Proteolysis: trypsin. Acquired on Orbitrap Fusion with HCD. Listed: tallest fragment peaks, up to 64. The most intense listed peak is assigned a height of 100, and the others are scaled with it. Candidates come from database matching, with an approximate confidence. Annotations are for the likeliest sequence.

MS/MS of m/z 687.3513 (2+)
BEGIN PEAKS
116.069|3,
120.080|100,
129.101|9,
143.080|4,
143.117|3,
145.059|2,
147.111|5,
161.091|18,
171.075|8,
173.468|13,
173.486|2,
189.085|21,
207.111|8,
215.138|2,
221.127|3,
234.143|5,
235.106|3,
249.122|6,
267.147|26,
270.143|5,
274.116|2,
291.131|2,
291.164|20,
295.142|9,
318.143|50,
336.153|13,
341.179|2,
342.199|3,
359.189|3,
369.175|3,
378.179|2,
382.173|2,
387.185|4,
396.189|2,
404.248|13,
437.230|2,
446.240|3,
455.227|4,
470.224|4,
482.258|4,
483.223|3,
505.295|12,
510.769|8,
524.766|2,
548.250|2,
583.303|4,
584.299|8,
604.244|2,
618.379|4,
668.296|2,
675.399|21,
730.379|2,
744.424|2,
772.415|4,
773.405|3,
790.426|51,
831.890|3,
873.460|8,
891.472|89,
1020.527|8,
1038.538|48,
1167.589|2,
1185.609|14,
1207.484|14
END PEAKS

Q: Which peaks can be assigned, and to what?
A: 147.11 -> y1 +K; 234.14 -> y2 +S; 291.16 -> y3 +G; 404.25 -> y4 +I; 505.30 -> y5 +T; 618.38 -> y6 +L; 675.40 -> y7 +G; 790.43 -> y8 +N[Deamidated]; 891.47 -> y9 +T; 446.24 -> y9++; 1038.54 -> y10 +F; 1185.61 -> y11 +F; 189.09 -> b2 +TS; 336.15 -> b3 +F; 483.22 -> b4 +F; 129.10 -> y1-H2O; 772.42 -> y8-H2O; 773.41 -> y8-NH3; 873.46 -> y9-H2O; 437.23 -> y9-H2O++; 1020.53 -> y10-H2O; 510.77 -> y10-H2O++; 1167.59 -> y11-H2O; 584.30 -> y11-H2O++; 171.08 -> b2-H2O; 318.14 -> b3-H2O; 161.09 -> a2; 455.23 -> a4; 145.06 -> int GS; 207.11 -> int SF-CO; 215.14 -> int LT; 221.13 -> int FT-CO; 235.11 -> int SF; 249.12 -> int FT; 267.15 -> int FF-CO; 295.14 -> int FF; 359.19 -> int TIGS; 378.18 -> int FFT-H2O; 382.17 -> int SFF; 387.19 -> int TN[Deamidated]GL; 396.19 -> int FFT; 120.08 -> imm(F)

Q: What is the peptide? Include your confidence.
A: TSFFTN[Deamidated]GLTIGSK 99%

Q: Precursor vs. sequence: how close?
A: Calculated m/z 687.3510 implies an error of +0.4 ppm.

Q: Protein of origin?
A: Profilin (H4Q32_000091, A0ABQ8LHK9), residues 56 to 68; the same sequence is also encoded elsewhere (other genes: 1).

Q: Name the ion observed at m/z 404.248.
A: The signal at m/z 404.248 is annotated y4: the last 4 residues (IGSK), charge 1+.